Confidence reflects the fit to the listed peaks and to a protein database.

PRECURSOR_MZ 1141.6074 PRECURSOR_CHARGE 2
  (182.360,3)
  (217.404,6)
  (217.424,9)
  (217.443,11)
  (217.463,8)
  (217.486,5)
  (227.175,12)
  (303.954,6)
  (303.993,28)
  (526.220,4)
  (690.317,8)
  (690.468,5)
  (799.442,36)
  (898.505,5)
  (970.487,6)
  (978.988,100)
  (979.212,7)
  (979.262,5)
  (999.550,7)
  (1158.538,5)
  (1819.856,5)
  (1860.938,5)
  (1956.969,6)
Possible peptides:
#1 IIVPPESDSMTLTVPGANLTAR (confidence 60%)
#2 anything else (confidence 40%)
Measured neutral mass: 2281.200 Da
Fragment annotation: 227.175 (b2); 799.442 (y8); 898.505 (y9); 978.988 (y19++); 999.550 (y10); 1956.969 (y19)

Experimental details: The analysed material came from Danio rerio. Conditions of this sample: material: photoreceptor outer segments (retina); genotype: wild type sibling; time: adult, 5 months; extract: sucrose gradient enriched outer segments. Proteins were proteolysed with trypsin. Instrument: Q Exactive HF; fragmentation: HCD.